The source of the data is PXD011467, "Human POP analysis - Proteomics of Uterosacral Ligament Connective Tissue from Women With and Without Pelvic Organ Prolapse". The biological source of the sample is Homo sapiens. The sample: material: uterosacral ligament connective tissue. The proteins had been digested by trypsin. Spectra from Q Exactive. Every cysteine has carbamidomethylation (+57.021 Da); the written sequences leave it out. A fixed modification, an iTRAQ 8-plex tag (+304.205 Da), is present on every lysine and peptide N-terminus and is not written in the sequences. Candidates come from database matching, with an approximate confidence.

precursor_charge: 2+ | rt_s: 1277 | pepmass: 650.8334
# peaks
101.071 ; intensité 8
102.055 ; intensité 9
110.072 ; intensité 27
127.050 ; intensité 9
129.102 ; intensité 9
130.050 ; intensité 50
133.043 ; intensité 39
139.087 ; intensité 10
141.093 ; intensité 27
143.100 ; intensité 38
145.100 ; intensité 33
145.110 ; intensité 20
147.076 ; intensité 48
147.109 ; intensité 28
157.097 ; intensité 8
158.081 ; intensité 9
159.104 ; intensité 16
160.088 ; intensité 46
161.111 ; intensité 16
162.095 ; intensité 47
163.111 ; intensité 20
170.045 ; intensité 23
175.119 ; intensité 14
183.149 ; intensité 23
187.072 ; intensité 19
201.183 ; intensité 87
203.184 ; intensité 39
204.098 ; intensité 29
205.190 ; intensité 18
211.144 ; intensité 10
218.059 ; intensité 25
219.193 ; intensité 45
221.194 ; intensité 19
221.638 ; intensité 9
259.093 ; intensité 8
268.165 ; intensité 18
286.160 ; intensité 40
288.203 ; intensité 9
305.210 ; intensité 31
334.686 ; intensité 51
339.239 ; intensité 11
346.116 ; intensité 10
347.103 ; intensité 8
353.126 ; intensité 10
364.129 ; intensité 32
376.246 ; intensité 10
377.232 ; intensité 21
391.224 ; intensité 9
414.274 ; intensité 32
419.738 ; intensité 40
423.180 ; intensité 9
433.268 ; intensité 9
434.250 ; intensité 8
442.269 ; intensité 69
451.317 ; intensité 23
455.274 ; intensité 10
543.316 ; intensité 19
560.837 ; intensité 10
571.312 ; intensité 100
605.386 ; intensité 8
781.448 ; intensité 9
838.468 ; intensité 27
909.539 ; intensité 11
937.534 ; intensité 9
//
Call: HEPIGVCGQ [99%]
PTMs: only the fixed ones; Share of listed intensity explained: 43%; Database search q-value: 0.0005; Termini: one end was not made by the enzyme
Fragment assignments: immonium Q at 101.071, immonium E at 102.055, immonium H at 110.072, y1-NH3 at 130.050, immonium C(cam) at 133.043, y1 at 147.076, y2-NH3 at 187.072, y2 at 204.098, internal PIG at 268.165, intact tag at 305.210, y3-H2O at 346.116, y3-NH3 at 347.103, y3 at 364.129, b4 2+ at 391.224, a1 at 414.274, b5 2+ at 419.738, b1 at 442.269, a2 at 543.316, b2 at 571.312, b4 at 781.448, b5 at 838.468, a6 at 909.539, b6 at 937.534